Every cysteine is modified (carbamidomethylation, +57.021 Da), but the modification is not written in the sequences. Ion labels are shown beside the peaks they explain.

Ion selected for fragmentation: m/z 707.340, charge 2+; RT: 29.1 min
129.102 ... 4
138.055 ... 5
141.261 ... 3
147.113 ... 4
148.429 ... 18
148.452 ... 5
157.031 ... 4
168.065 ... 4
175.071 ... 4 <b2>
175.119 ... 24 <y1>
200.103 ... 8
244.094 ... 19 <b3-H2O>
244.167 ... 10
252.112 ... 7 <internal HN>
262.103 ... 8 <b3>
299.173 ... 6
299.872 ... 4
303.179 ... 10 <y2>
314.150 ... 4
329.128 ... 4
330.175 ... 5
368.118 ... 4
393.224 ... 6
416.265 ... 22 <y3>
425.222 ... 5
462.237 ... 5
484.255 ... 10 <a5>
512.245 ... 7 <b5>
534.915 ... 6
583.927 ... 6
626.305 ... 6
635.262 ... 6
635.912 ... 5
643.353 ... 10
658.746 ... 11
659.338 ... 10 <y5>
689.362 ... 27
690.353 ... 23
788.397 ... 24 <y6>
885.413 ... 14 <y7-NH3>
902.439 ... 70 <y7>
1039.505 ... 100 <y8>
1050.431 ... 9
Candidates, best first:
1. SSSLHNEQDIQR, 99%
Modifications: none; Molecular formula: C56H92N20O23; Theoretical neutral mass: 1412.6644 Da; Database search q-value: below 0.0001; Protein: Uncharacterized protein (g.23918, A0A1B6GJA3); Protein positions: 455-466; Neutral mass: 1412.665 Da

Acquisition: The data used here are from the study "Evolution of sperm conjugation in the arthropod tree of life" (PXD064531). Sample details: organism: Cuerna striata; material: spermatostyles (pooled from several males); extract: SDS-PAGE gel slice, in-gel tryptic digest; fraction: gel slice 2. Proteolytic enzyme: trypsin. The peptides were measured on Orbitrap Fusion Lumos.